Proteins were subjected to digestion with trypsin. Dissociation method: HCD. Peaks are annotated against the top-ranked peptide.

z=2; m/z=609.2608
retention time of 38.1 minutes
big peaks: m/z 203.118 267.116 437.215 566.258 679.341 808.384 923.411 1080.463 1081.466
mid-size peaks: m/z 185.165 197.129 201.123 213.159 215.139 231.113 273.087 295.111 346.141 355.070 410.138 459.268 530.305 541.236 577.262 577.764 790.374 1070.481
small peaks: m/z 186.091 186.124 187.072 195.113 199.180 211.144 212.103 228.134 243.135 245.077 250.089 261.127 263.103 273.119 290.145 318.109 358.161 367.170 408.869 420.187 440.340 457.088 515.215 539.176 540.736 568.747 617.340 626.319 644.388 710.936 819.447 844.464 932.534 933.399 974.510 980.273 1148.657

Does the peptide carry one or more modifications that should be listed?
Yes. Modification entry: oxidation on M1.

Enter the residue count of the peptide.
A total of 9 residues.

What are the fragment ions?
215.14 (int EI-CO); 231.11 (b2-CH4SO); 243.14 (int EI); 245.08 (int DE); 263.10 (int FD); 267.12 (a2); 273.12 (y2-NH3); 290.15 (y2); 295.11 (b2); 346.14 (b3-CH4SO); 358.16 (int DEI); 410.14 (b3); 420.19 (y3-NH3); 437.22 (y3); 539.18 (b4); 566.26 (y4); 577.26 (p-CH4SO++); 577.76 (p-CH4SO++ M+1); 679.34 (y5); 790.37 (y6-H2O); 808.38 (y6); 923.41 (y7); 1070.48 (y8)

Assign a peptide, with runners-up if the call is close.
M[Oxidation]FDEIEFDR
Probability: 0.99

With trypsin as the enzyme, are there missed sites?
None present.

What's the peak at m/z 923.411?
m/z 923.411 is assigned as y7, that is, the last 7 residues (DEIEFDR), charge 1+.